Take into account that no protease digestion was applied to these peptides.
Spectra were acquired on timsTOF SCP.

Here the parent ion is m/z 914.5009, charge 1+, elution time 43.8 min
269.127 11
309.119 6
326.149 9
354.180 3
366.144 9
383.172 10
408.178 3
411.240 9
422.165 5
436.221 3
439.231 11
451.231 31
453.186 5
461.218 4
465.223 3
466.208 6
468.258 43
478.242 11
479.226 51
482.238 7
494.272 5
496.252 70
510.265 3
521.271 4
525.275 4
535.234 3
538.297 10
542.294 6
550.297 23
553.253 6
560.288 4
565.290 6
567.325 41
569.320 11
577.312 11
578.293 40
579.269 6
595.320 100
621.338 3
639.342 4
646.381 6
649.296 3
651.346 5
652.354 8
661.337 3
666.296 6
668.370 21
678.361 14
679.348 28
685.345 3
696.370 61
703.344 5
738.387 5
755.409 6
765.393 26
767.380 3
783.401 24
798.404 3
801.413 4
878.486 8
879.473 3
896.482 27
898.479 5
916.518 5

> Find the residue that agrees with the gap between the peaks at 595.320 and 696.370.
Subtraction gives 101.050, which matches the residue mass of threonine (T) (101.048).

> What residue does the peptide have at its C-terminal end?
Leucine or isoleucine (L/I)

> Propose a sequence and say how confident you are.
GPNGGIVTSL (0.98)

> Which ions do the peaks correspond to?
b3 (269.13), b4 (326.15), b5-NH3 (366.14), b5 (383.17), internal PNGGI (439.23), a6 (468.26), b6-H2O (478.24), b6-NH3 (479.23), b6 (496.25), internal PNGGIV (538.30), a7 (567.33), b7-H2O (577.31), b7-NH3 (578.29), b7 (595.32), y7 (646.38), a8 (668.37), b8-H2O (678.36), b8-NH3 (679.35), b8 (696.37), a9 (755.41), b9-H2O (765.39), b9 (783.40), parent-H2O (896.48)

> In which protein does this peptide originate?
GPN-loop GTPase 1 (GPN1, Q9HCN4), residues 86 to 95.

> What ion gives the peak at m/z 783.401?
m/z: 783.401 | Ion: b9 | Description: the first 9 residues (GPNGGIVTS), charge 1+

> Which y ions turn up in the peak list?
y7.